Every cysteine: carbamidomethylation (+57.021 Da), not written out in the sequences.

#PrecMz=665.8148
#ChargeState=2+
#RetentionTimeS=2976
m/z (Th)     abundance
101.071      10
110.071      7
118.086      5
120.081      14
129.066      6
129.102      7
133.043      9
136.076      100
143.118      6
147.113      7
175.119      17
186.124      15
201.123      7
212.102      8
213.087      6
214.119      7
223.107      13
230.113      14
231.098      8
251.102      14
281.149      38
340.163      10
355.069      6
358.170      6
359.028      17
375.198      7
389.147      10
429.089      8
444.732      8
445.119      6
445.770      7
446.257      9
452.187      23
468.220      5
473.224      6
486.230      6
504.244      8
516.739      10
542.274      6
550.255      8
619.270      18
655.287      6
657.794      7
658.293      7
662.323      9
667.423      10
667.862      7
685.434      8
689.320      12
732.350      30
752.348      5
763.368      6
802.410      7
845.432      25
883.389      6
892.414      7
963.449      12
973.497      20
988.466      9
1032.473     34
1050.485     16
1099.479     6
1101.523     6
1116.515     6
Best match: ADHQPLTEASYV - 0.99
Modifications: none
Elemental formula: C58H87N15O21
Monoisotopic mass: 1329.6201 Da
Mass error: -3.8 ppm
Share of listed intensity explained: 38%
Cleavage: one end was not made by the enzyme
Order not fixed by the main ion series: A1-Q4, P5-L6
Fragment assignments: immonium Q at 101.071, immonium H at 110.071, y1 at 118.086, immonium Y at 136.076, y2 at 281.149, b4 at 452.187, b9-H2O(2+) at 473.224, b10-H2O(2+) at 516.739, y5-H2O at 550.255, b6 at 662.323, b7 at 763.368, b8 at 892.414, b9 at 963.449, b10-H2O at 1032.473, b10 at 1050.485

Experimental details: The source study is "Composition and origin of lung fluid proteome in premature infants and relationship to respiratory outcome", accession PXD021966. Species: Homo sapiens. Conditions of this sample: material: tracheal aspirate; clinical group: intubated premature infant with lung injury. Digestion: trypsin. Acquired on Q Exactive with HCD.